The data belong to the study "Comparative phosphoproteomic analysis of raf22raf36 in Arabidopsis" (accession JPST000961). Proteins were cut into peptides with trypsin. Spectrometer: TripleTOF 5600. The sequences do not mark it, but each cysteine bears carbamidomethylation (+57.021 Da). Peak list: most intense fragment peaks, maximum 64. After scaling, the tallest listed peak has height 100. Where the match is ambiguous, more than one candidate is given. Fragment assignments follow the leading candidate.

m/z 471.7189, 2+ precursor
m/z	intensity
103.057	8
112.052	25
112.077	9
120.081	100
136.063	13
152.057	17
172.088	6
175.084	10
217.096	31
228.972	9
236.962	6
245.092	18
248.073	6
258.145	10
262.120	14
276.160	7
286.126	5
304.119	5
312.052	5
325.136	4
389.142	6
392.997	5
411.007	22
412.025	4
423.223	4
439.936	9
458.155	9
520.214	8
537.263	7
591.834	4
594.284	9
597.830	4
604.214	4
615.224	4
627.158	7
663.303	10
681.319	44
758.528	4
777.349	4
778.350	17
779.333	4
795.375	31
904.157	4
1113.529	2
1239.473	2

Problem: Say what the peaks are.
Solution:
- imm F, 120.08
- y6, 681.32
- y7, 795.38
- b2-NH3, 245.09
- y7-NH3, 778.35
- b2, 262.12
- y2-H2O, 258.15
- y6-H2O, 663.30
- y5, 594.28
- b5, 520.21
- y2, 276.16
- y4, 537.26
- b4-NH3, 389.14
- y3, 423.22
- y7-H2O, 777.35

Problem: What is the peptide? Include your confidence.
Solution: FNSGNFEK
Est. probability: 0.99

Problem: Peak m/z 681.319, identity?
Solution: The peak at m/z 681.319 is the ion y6, which here means the last 6 residues (SGNFEK), charge 1+.

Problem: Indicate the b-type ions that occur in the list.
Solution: b2 and b5.

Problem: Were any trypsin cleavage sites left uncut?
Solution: No, none.